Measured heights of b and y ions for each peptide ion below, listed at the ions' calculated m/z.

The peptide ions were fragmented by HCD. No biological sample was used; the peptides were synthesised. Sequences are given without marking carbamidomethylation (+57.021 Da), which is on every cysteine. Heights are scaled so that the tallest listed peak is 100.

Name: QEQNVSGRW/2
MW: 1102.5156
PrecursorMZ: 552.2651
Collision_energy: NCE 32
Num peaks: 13
205.097 4 y1+
258.108 15 b2+
361.198 3 y2+
386.167 3 b3+
418.220 25 y3+
450.220 26 b8++
488.236 2 y8++
500.210 1 b4+
505.252 100 y4+
604.320 32 y5+
718.363 49 y6+
846.422 48 y7+
975.464 10 y8+

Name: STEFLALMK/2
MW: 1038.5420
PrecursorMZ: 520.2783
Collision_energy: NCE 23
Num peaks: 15
147.113 16 y1+
189.087 56 b2+
278.153 14 y2+
318.130 13 b3+
391.237 12 y3+
426.238 3 y7++
462.274 20 y4+
465.198 6 b4+
476.762 9 y8++
575.359 23 y5+
578.282 5 b5+
649.319 3 b6+
722.427 65 y6+
851.470 100 y7+
952.517 2 y8+

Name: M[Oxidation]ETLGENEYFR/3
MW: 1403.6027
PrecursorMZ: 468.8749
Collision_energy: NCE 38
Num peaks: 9
175.119 81 y1+
243.129 3 y3++
277.085 16 b2+
322.187 100 y2+
378.133 2 b3+
485.251 66 y3+
548.238 5 b5+
614.293 22 y4+
728.336 17 y5+

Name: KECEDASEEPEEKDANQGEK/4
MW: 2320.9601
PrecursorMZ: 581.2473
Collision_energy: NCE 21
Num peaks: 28
258.145 1 b2+
274.113 1 b4++
331.626 8 b5++
367.145 9 b6++
410.661 8 b7++
415.530 33 y11+++
458.544 2 y12+++
475.182 4 b8++
501.558 3 y13+++
509.744 3 y9++
530.569 16 y14+++
539.703 12 b9++
547.218 2 b4+
554.248 4 y15+++
574.265 2 y10++
575.278 4 y5+
622.791 100 y11++
662.245 18 b5+
687.313 27 y12++
717.272 1 b12++
733.282 24 b6+
751.834 31 y13++
795.350 36 y14++
820.314 7 b7+
830.868 5 y15++
838.833 2 b14++
949.357 10 b8+
1078.399 6 b9+

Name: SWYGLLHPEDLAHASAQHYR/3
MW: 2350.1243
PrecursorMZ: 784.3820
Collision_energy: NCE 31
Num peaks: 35
175.119 16 y1+
274.119 83 b2+
338.182 8 y2+
416.707 3 y7++
437.182 4 b3+
475.241 14 y3+
485.236 31 y8++
494.203 17 b4+
520.755 5 y9++
577.297 8 y10++
603.300 9 y4+
607.287 10 b5+
634.810 8 y11++
674.337 13 y5+
699.331 7 y12++
720.372 3 b6+
747.858 100 y13++
761.369 62 y6+
816.387 47 y14++
832.406 70 y7+
839.405 3 b15++
857.430 19 b7+
872.929 15 y15++
929.471 5 y16++
957.982 33 y17++
969.465 31 y8+
1039.514 37 y18++
1040.502 37 y9+
1153.586 10 y10+
1198.553 11 b10+
1268.613 9 y11+
1311.637 3 b11+
1382.674 18 b12+
1397.656 6 y12+
1494.708 60 y13+

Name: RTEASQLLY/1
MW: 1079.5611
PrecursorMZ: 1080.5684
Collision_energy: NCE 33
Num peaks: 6
387.199 56 b3+
458.236 16 b4+
545.268 20 b5+
673.326 26 b6+
786.410 43 b7+
899.495 100 b8+

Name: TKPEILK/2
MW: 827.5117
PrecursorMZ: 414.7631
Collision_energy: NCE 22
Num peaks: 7
147.113 100 y1+
260.197 37 y2+
364.239 17 y6++
373.281 17 y3+
456.245 8 b4+
569.329 54 b5+
682.413 24 b6+

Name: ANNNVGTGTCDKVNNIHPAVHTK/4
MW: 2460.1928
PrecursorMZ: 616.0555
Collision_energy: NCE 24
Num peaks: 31
147.113 1 y1+
186.087 11 b2+
248.160 1 y2+
300.130 3 b3+
326.692 2 y6++
395.222 1 y7++
414.173 5 b4+
508.785 1 y9++
513.242 9 b5+
544.947 5 y14+++
578.630 1 y15+++
597.637 9 y16+++
603.948 1 b17+++
615.341 1 y11++
631.320 7 y17+++
650.327 100 y18+++
652.378 9 y6+
671.311 1 b7+
679.389 1 y12++
683.350 27 y19+++
721.364 13 y20+++
738.687 1 b21+++
759.378 28 y21+++
789.437 3 y7+
797.393 2 y22+++
816.917 2 y14++
836.889 1 b16++
867.441 1 y15++
895.952 2 y16++
946.476 1 y17++
974.987 5 y18++

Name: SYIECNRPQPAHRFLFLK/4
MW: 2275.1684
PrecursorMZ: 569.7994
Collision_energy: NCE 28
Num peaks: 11
147.113 9 y1+
251.103 10 b2+
260.197 4 y2+
364.187 2 b3+
564.837 2 y9++
595.323 12 y14+++
638.337 47 y15+++
676.032 100 y16+++
730.386 3 y17+++
892.480 4 y14++
957.002 2 y15++

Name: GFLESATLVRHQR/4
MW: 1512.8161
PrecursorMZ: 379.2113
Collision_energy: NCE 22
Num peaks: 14
175.119 7 y1+
205.097 15 b2+
298.672 2 y4++
303.851 5 y7+++
318.181 4 b3+
327.530 1 y8+++
348.207 25 y5++
356.540 2 y9+++
404.749 44 y6++
437.249 9 y11+++
455.272 45 y7++
490.791 16 y8++
534.307 100 y9++
598.828 47 y10++

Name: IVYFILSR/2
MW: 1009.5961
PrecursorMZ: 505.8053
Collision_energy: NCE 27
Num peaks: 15
175.119 2 y1+
213.160 39 b2+
244.663 1 y4++
262.151 4 y2+
318.197 1 y5++
375.235 10 y3+
376.223 6 b3+
399.729 6 y6++
449.263 1 y7++
488.319 22 y4+
523.292 2 b4+
635.388 27 y5+
749.460 1 b6+
798.451 100 y6+
897.519 9 y7+

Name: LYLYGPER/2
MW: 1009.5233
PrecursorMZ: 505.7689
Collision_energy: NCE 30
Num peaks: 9
175.119 25 y1+
277.155 73 b2+
390.239 13 b3+
401.214 12 y3+
458.236 55 y4+
553.302 6 b4+
621.299 84 y5+
734.383 100 y6+
897.446 29 y7+

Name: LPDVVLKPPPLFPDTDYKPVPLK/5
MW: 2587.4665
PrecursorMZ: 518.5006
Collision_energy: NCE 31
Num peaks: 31
147.113 30 y1+
211.144 25 b2+
260.197 10 y2+
277.189 8 y5++
326.171 26 b3+
341.237 3 y6++
357.250 98 y3+
422.768 31 y7++
424.899 21 y11+++
425.239 51 b4+
431.773 61 b8++
456.318 3 y4+
473.922 4 y12+++
480.300 91 b9++
524.308 46 b5+
528.826 69 b10++
530.805 3 y9++
553.371 59 y5+
585.368 100 b11++
588.319 2 y10++
636.845 37 y11++
658.902 3 b12++
681.466 8 y6+
765.487 7 b7+
844.529 25 y7+
862.540 6 b8+
959.592 13 b9+
1056.645 4 b10+
1060.604 2 y9+
1169.729 1 b11+
1175.631 1 y10+

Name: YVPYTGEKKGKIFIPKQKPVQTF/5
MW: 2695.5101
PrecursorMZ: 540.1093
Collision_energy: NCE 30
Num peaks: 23
166.086 100 y1+
263.139 92 b2+
267.134 83 y2+
395.193 5 y3+
488.285 4 y8++
536.811 29 y9++
587.026 5 y15+++
591.314 12 y5+
593.353 5 y10++
629.724 12 y16+++
691.745 11 y18+++
719.409 18 y6+
723.429 32 y12++
725.428 52 y19+++
779.782 29 y20+++
812.133 2 y21+++
815.988 6 y14++
847.467 9 y7+
880.035 4 y15++
975.562 3 y8+
989.562 3 b17++
1037.115 2 y18++
1072.615 13 y9+